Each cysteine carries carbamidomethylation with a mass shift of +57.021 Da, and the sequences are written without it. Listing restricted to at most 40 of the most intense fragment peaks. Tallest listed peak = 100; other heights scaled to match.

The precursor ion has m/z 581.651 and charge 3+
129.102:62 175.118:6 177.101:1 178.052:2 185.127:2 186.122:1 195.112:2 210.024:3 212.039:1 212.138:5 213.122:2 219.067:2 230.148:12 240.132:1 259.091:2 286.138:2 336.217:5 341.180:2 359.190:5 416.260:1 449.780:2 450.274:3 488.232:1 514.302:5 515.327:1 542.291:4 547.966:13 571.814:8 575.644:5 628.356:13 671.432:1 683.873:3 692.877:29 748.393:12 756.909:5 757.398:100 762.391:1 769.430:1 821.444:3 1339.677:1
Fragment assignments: 175.118: y(1) | 212.138: b(2)-H2O | 213.122: b(2)-NH3 | 230.148: b(2) | 259.091: int(EE) | 336.217: y(5) 2+ | 341.180: b(3)-H2O | 359.190: b(3) | 416.260: y(3) | 449.780: y(7) 2+ | 488.232: b(4) | 514.302: y(8) 2+ | 515.327: y(4) | 547.966: y(13) 3+ | 571.814: y(9) 2+ | 575.644: precursor-H2O 3+ | 628.356: y(10) 2+ | 671.432: y(5) | 683.873: y(11)-H2O 2+ | 692.877: y(11) 2+ | 748.393: y(12)-H2O 2+ | 757.398: y(12) 2+ | 821.444: y(13) 2+
Assignment: TKEEIN[Deamidated]ELNRVIQR
Reliability: 55%
Alternative assignments: TKEEINELN[Deamidated]RVIQR (45%)
The doubt is over which residue is modified.
Neutral mass: 1741.931 Da

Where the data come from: Species listed for the study: Homo sapiens and Mus musculus. Digestion protease: trypsin. Run on Q Exactive.